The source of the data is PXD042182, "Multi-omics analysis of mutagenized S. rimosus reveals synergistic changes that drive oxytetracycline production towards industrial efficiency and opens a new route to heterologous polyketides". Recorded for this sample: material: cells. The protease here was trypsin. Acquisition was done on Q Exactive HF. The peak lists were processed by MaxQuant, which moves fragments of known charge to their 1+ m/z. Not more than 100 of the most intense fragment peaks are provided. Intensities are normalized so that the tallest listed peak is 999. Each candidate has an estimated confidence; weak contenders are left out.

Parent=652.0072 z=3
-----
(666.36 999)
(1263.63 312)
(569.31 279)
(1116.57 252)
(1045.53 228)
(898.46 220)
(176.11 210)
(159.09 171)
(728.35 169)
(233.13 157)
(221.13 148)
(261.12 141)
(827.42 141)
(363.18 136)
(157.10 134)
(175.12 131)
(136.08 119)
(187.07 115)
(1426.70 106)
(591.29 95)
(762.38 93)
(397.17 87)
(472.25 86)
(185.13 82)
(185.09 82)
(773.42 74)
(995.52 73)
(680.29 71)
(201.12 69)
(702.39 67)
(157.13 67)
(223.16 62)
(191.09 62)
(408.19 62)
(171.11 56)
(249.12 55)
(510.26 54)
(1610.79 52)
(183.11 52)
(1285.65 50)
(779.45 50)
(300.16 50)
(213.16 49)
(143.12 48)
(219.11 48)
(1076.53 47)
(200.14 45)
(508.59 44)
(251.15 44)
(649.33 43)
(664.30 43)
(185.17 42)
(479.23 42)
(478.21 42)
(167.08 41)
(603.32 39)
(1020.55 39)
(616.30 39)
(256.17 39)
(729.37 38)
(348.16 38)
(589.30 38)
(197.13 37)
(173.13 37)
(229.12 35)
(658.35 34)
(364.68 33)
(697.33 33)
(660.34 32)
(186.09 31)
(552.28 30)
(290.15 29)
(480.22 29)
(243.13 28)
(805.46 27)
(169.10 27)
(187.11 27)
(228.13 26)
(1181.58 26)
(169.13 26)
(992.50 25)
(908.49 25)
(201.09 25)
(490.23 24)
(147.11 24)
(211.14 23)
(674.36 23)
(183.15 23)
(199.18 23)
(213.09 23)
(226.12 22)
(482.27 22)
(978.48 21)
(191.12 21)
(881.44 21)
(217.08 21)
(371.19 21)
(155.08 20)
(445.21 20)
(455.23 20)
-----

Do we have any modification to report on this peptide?
No, none.

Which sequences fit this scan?
LAAFAEVAWSELPPPAER
Match probability: 99%

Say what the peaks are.
y1+ at 175.12; y4+ at 472.25; y5+ at 569.31; y6+ at 666.36; y7+ at 779.45; y8+ at 908.49; y9+ at 995.52; b2+ at 185.13; b3+ at 256.17; b6+ at 603.32; b7+ at 702.39; b8+ at 773.42; y4-NH3+ at 455.23; y5-NH3+ at 552.28; y6-NH3+ at 649.33; y9-NH3+ at 978.48; a2+ at 157.13; int AAF at 290.15; int AEV at 300.16; int FAE at 348.16; int AEVA at 371.19; imm W at 159.09